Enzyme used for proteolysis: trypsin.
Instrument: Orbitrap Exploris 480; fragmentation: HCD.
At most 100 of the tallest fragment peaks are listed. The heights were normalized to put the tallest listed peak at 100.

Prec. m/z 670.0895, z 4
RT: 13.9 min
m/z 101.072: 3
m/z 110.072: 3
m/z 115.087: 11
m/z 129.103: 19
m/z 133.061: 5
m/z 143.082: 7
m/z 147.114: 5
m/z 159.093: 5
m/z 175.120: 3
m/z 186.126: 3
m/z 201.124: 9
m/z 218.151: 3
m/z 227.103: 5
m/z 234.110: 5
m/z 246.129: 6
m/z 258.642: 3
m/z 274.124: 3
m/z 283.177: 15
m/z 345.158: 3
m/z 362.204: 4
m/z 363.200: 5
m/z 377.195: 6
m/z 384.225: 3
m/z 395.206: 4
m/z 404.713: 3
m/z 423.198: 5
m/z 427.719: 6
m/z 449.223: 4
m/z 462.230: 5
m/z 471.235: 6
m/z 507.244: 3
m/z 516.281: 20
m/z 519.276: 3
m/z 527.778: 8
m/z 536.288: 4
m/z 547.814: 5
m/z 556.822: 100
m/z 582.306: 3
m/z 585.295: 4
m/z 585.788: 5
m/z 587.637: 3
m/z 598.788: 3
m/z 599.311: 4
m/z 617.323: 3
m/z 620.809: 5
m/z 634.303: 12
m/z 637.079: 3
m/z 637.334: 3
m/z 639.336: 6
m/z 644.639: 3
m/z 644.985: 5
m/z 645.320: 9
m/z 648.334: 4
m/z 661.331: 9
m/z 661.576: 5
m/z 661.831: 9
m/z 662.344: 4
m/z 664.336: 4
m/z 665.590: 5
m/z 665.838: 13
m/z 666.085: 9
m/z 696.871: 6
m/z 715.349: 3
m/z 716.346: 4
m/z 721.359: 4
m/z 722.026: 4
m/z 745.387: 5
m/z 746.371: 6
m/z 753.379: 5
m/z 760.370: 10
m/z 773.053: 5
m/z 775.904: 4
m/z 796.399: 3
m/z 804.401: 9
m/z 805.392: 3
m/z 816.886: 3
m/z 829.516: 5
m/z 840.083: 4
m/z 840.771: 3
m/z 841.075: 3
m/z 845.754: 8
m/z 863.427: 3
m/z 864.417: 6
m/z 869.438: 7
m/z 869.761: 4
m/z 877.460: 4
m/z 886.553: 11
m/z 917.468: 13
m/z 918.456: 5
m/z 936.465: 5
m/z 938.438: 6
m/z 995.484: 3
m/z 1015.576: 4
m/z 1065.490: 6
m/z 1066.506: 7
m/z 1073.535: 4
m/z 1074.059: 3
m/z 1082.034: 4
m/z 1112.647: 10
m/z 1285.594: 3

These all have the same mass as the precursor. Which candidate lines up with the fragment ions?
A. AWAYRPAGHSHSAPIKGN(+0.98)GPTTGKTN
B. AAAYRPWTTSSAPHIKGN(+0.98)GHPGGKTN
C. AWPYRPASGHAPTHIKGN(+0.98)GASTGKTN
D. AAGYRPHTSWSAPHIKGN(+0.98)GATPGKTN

It's D: AAGYRPHTSWSAPHIKGN(+0.98)GATPGKTN.

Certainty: probable, 90%
Peak assignments: imm H 110.07; a2 115.09; y1 133.06; b2 143.08; imm W 159.09; y2 234.11; y5^2 258.64; internal-PGK 283.18; b4-18 345.16; y3 362.20; b7^2 377.20; internal-TPGK 384.23; internal-PHTS 423.20; b8^2 427.72; b9-18^2 462.23; b9^2 471.24; b14^3 507.24; y5 516.28; b5 519.28; b16^3 587.64; b11-18^2 598.79; y6-18 599.31; y6 617.32; b12-18^2 634.30; y13-18^2 639.34; b18^3 644.99; b18^3 iso1 645.32; y13^2 648.33; prec-18^4 665.59; prec-17^4 665.84; prec-17^4 iso1 666.09; y14^2 696.87; b21^3 721.36; y8 745.39; b7 753.38; b14^2 760.37; y16^2 775.90; y24^3 845.75; y25^3 869.44; b19^2 995.48; b12 1285.59